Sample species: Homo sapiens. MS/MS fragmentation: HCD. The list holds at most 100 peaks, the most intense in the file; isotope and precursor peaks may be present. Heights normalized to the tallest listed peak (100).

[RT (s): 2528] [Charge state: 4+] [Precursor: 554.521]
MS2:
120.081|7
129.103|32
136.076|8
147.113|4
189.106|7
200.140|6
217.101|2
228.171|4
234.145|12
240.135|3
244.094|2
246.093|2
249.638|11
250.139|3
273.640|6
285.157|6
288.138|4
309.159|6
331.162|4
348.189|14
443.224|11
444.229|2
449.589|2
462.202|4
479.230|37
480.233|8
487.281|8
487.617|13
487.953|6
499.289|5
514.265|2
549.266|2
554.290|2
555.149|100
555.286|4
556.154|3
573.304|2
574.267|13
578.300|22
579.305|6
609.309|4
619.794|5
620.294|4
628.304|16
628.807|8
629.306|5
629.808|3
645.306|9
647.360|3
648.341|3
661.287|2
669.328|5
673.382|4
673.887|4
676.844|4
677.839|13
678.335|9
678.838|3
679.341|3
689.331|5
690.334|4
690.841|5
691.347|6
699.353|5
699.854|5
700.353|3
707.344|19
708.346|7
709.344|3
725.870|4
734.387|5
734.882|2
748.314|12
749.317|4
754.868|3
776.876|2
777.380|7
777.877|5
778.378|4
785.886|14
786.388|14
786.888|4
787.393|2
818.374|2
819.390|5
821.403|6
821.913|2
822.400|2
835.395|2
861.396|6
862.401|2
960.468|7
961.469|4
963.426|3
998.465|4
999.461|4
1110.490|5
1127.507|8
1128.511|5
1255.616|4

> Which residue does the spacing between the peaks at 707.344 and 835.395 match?
Gap: 128.051 | Match: glutamine (Q) | Residue mass: 128.059

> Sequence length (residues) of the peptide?
18 residues long.

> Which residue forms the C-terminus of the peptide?
Lysine [K].

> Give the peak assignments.
y1 +K at 147.113 | y2 +S at 234.145 | y3 +N at 348.189 | y4 +M at 479.230 | y5 +V at 578.300 | y6 +E at 707.344 | y7 +Q at 835.395 | y8 +Y at 998.465 | y9 +E at 1127.507 | y10^2 +K at 628.304 | y13^2 +C[Carbamidomethyl]LL at 821.403 | b5 at 574.267 | b8 +C[Carbamidomethyl]LL at 960.468 | b10^2 +KE at 609.309 | b11^2 +Y at 690.841 | b12^2 +Q at 754.868 | b13^2 +E at 819.390 | y1-H2O at 129.103 | y3-NH3 at 331.162 | y4-NH3 at 462.202 | y6-H2O at 689.331 | y7-NH3 at 818.374 | y9-NH3 at 1110.490 | y10-NH3^2 at 619.794 | b2-NH3 at 240.135 | b2-H2O^2 at 120.081 | int. QD at 244.094 | int. MN at 246.093 | int. KEYQ at 549.266 | Y immonium at 136.076 | y4+i at 480.233 | y5+i at 579.305 | y10-NH3^2+i at 620.294 | y10^2+i at 628.807 | y10^2+2i at 629.306 | y10^2+3i at 629.808 | y6-H2O+i at 690.334 | b11^2+i at 691.347 | y6+i at 708.346 | y6+2i at 709.344 | b8+i at 961.469 | y8+i at 999.461 | y9+i at 1128.511

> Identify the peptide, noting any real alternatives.
KQDMAC[Carbamidomethyl]LLKEYQEVMNSK (very high, 99%)